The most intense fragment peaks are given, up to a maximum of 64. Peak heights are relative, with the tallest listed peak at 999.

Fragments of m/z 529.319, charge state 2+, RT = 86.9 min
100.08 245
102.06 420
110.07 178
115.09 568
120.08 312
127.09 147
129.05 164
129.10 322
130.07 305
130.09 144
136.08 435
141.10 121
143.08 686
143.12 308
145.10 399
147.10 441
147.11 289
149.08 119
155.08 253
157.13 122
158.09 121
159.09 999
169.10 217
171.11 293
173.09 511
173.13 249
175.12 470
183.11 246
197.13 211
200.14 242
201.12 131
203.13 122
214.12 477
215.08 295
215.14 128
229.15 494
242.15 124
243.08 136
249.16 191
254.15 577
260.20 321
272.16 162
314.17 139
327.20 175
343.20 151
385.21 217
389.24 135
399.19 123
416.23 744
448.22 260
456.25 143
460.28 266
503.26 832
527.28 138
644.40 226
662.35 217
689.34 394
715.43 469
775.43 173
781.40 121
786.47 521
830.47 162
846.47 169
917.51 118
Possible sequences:
1. ATVAAALAEIK - 0.99
Chemical formula: C47H84N12O15
Calculated mass: 1056.6179 Da
Explained intensity: 34%
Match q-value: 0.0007
Protein match: EF-hand domain-containing protein (CHLRE_07g314800v5, A0A2K3DIL5)
Location: 873-883
Neutral mass: 1056.623 Da
Annotation: imm(E) = 102.06, y1-H2O+ = 129.10, y1-NH3+ = 130.09, a2+ = 145.10, y1+ = 147.11, b2-H2O+ = 155.08, b2+ = 173.09, AAA internal = 214.12, VAA internal = 242.15, b3-H2O+ = 254.15, y2+ = 260.20, b3+ = 272.16, LAE internal = 314.17, AAAL internal = 327.20, b4+ = 343.20, ALAE internal = 385.21, y3+ = 389.24, y4+ = 460.28, y6+ = 644.40, y7+ = 715.43, y8+ = 786.47

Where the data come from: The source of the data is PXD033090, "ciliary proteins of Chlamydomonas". The sample is from Chlamydomonas reinhardtii. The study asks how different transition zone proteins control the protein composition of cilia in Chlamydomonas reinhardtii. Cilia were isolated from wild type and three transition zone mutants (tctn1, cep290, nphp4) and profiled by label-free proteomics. Recorded for this sample: strain: 21gr (CC-1690, mt+); genotype: wild type; material: cilia. Protease: trypsin. MS instrument: Q Exactive HF | fragmentation: HCD.